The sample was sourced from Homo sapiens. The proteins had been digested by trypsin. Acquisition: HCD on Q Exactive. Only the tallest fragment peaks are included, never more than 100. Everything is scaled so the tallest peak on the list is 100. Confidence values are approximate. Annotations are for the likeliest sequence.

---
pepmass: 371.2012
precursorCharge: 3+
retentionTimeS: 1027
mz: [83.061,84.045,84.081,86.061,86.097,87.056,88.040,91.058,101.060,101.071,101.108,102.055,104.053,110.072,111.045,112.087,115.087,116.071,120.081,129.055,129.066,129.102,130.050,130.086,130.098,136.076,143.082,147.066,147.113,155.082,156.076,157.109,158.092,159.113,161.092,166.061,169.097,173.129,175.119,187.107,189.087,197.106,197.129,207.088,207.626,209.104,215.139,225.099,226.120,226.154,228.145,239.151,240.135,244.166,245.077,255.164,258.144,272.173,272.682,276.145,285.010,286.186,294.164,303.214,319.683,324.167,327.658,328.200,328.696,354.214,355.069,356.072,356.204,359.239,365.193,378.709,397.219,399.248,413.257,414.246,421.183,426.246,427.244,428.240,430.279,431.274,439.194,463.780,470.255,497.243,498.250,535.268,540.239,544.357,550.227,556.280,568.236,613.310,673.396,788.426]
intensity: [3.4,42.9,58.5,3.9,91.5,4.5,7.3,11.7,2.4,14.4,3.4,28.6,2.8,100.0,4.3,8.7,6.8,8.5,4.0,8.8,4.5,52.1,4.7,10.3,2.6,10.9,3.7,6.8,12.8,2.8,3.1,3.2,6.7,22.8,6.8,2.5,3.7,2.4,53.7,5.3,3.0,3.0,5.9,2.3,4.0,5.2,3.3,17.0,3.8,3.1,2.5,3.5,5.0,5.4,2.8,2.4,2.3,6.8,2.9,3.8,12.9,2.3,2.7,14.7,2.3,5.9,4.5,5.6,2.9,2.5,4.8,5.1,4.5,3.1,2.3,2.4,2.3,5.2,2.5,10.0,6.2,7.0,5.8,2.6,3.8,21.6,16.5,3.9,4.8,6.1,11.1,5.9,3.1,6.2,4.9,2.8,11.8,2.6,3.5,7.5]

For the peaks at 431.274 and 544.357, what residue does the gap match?
Spacing 113.083 -> leucine or isoleucine (L/I), residue mass 113.084.

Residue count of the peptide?
Peptide length = 9 residues.

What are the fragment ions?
[(175.119, "y1+ +R"), (303.214, "y2+ +K"), (431.274, "y3+ +Q"), (544.357, "y4+ +L"), (272.682, "y4++"), (673.396, "y5+ +E"), (788.426, "y6+ +D"), (225.099, "b2+ +HS"), (324.167, "b3+ +V"), (439.194, "b4+ +D"), (568.236, "b5+ +E"), (157.109, "y1-H2O+"), (158.092, "y1-NH3+"), (286.186, "y2-NH3+"), (414.246, "y3-NH3+"), (207.626, "y3-NH3++"), (328.200, "y5-H2O++"), (207.088, "b2-H2O+"), (421.183, "b4-H2O+"), (550.227, "b5-H2O+"), (197.106, "a2+"), (540.239, "a5+"), (365.193, "prec-H2O+++"), (159.113, "int SV-CO"), (169.097, "int SV-H2O"), (187.107, "int SV"), (245.077, "int DE"), (84.045, "immonium E-H2O"), (84.081, "immonium K-NH3"), (86.097, "immonium L/I"), (88.040, "immonium D"), (101.071, "immonium Q"), (101.108, "immonium K"), (102.055, "immonium E"), (110.072, "immonium H"), (112.087, "immonium R-NH3")]

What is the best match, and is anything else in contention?
HSVDELQKR [99%]
Probable co-eluting peptide: RAQAEQAALR (3+, m/z 371.88): b2+ 228.145, b3+ 356.204, y3+ 359.239, b4+ 427.244, y4+ 430.279, b5+ 556.280